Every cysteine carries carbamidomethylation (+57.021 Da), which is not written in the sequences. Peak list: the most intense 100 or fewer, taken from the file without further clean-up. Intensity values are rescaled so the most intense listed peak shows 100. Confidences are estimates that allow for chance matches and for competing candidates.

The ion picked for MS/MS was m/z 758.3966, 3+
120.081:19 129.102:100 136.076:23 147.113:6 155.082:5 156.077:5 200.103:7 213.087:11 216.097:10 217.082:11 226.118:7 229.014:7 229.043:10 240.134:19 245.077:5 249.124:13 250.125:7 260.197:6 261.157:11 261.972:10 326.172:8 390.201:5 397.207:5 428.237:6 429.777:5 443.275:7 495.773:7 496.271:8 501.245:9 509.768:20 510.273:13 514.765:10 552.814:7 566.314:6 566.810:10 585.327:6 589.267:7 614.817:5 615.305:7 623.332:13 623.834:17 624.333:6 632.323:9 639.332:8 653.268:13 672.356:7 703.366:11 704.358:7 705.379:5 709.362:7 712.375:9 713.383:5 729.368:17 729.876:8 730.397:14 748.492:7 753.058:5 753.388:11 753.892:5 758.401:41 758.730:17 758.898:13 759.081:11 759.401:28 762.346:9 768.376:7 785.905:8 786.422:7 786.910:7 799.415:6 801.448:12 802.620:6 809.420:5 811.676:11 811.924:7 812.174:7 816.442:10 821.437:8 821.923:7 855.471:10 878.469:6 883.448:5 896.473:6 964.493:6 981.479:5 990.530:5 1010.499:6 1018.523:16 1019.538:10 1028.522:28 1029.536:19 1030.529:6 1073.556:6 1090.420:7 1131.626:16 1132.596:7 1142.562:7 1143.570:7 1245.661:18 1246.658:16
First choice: KEQERLAYINPDLALEEKN
Probability correct: 0.99
PTMs: none; Mass error: -0.9 ppm; Share of listed intensity explained: 43%; Backbone bonds with an ion: 9 of 18; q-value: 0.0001; Protein: Stress-induced-phosphoprotein 1 (STIP1, P31948); Species: Homo sapiens; Residues whose order the peaks leave open: K1-A7, P11-D12, L15-E16, K18-N19
Interpreted peaks: p^3 758.401, y9 1028.522, imm Y 136.076, b8^2 509.768, b2-18 240.134, b10 1245.661, b12^2 729.368, p^3 isotope 758.730, b10^2 isotope 623.834, b9 1131.626, b10 isotope 1246.658, b8 1018.523, b10^2 623.332, b8^2 isotope 510.273, b4-18^2 249.124, y6 703.366, y2 261.157, y7 816.442, b7 855.471, y9^2 514.765, y5 632.323, internal-PDLALE 639.332, b13^2 785.905, b14^2 821.437, internal-PDL 326.172, y5-17 615.305, y10 isotope 1143.570, y10 1142.562, b10^2 2nd isotope 624.333, b9^2 566.314, b7^2 428.237, y9-18 1010.499, y7-17 799.415, a8 990.530, y3 390.201, internal-PDLA 397.207, b10-17^2 614.817

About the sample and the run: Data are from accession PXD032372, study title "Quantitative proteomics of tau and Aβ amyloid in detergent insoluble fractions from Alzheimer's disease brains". Sample organism: Homo sapiens. Experimental condition: material: frontal cortex; clinical group: Alzheimer's disease. Cleaved with Lys-N. The instrument in this experiment was Orbitrap Eclipse; ions were fragmented by HCD.